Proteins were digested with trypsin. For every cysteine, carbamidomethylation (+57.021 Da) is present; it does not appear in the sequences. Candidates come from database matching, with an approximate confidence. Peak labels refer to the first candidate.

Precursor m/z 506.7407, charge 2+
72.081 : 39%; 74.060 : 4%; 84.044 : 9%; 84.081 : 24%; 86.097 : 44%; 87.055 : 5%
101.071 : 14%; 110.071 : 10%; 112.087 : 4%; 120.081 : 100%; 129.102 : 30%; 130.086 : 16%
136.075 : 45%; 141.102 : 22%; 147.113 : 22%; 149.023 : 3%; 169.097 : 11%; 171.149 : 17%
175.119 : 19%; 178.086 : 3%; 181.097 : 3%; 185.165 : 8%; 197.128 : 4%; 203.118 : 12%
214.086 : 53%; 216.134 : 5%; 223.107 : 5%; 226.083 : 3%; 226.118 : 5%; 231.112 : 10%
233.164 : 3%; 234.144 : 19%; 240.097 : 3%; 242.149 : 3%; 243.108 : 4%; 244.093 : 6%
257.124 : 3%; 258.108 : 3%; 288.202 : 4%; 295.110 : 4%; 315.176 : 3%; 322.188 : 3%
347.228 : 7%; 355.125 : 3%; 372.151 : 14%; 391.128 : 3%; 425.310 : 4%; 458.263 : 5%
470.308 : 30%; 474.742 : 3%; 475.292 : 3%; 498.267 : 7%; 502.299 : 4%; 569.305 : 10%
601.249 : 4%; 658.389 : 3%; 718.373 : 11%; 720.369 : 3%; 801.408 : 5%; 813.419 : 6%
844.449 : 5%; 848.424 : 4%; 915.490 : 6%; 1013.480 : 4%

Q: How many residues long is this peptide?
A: It contains 8 residues.

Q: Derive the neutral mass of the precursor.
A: That works out to 1011.467 Da: (m/z − 1.00728) × 2.

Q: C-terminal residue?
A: The residue is lysine (K).

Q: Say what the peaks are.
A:
84.04,Imm-E-H2O
84.08,Imm-K-NH3
86.10,Imm-L/I
87.06,Imm-N
101.07,Imm-Q
120.08,Imm-F
129.10,y1-H2O
130.09,y1-NH3
147.11,y1
216.13,y2-H2O
231.11,b2-CH4SO
234.14,y2
295.11,b2
347.23,y3
372.15,internal NEQ
391.13,internal M[Oxidation]NE
458.26,y4-NH3
474.74,precursor-CH4SO 2+
475.29,y4
718.37,y6
801.41,y7-CH4SO

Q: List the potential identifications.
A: FM[Oxidation]NEQLSK - almost certain, 99%

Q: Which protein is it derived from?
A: Elongation factor 1-gamma, putative (G4LXB1), residues 136 to 143.

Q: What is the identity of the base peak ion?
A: The m/z 120.081 peak is Imm-F, meaning the immonium ion of phenylalanine.

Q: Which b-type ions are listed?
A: b2.